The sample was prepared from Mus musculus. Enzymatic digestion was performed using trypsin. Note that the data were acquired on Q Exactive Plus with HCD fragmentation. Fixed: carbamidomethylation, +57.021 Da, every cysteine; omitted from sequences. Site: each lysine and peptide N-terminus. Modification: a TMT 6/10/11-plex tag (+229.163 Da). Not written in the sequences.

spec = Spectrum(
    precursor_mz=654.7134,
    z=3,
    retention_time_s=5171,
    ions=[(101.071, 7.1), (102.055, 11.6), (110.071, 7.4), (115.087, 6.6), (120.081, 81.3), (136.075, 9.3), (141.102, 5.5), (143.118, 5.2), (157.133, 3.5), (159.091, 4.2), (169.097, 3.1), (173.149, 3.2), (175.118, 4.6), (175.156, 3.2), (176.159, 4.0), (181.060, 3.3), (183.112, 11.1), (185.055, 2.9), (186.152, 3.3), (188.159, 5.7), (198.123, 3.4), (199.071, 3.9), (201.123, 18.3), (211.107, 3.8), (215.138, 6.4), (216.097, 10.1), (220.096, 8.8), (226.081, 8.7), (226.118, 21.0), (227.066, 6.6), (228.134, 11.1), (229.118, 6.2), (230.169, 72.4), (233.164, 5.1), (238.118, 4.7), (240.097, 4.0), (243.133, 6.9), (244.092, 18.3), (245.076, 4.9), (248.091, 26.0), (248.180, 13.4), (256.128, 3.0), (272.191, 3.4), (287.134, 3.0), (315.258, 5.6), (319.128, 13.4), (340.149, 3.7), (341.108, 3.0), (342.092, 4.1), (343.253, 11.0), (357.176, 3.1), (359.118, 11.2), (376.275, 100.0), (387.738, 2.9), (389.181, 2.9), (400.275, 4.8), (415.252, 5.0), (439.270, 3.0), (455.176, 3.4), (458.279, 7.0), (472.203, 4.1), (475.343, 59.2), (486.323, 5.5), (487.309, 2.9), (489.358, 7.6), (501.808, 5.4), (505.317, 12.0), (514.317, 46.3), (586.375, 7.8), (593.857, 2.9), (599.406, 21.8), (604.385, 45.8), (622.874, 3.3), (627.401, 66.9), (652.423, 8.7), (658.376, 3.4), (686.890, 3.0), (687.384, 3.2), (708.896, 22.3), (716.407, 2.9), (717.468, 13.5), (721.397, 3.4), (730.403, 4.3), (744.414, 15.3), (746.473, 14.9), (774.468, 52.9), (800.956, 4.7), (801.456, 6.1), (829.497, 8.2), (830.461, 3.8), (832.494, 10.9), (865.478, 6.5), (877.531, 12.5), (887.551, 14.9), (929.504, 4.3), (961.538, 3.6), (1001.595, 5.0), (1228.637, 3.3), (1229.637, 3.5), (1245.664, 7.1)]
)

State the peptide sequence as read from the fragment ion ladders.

In neutral form, the 3+ precursor at m/z 654.7134 has a mass of 1961.118 Da.

For the y series, read from the C-terminus and start from water plus a proton (19.018):
y1 376.275: +357.257 = K(+229.16)
y2 475.343: +99.068 = V
y3 604.385: +129.042 = E
y4 717.468: +113.083 = L/I
y5 832.494: +115.026 = D
y6 961.538: +129.044 = E
Final y -> MH+: 1000.59 = a gap of unknown composition

For the b series, read from the N-terminus and start from a proton (1.007):
b1 343.253: +342.246 = L/I with the terminal +229.16
b2 400.275: +57.022 = G
b3 514.317: +114.042 = N
b4 627.401: +113.084 = L/I
b5 774.468: +147.067 = F
b6 887.551: +113.083 = L/I
b7 1001.595: +114.044 = N
b9 1245.664: +244.069 = a gap consistent with D + E, or M(+15.99) + P

Record: peptide LGNLFLNEDLEVK, matched; mass 1961.124 Da, calculated. The mass differences alone cannot distinguish L from I.

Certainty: 0.99
Marked peaks:
102.055,imm. E
120.081,imm. F
201.123,DL-CO internal
215.138,LE-CO internal
216.097,NE-CO internal
226.081,NE-H2O internal
227.066,ED-H2O internal
228.134,NL internal
229.118,DL internal
230.169,whole tag
243.133,LE internal
244.092,NE internal
245.076,ED internal
315.258,a1
341.108,NED-H2O internal
343.253,b1
357.176,LNE internal
359.118,NED internal
376.275,y1
400.275,b2
472.203,LNED internal
475.343,y2
486.323,a3
514.317,b3
586.375,y3-H2O
599.406,a4
604.385,y3
627.401,b4
717.468,y4
746.473,a5
774.468,b5
832.494,y5
887.551,b6
961.538,y6
1001.595,b7
1228.637,b9-NH3
1229.637,b9-NH3 13C
1245.664,b9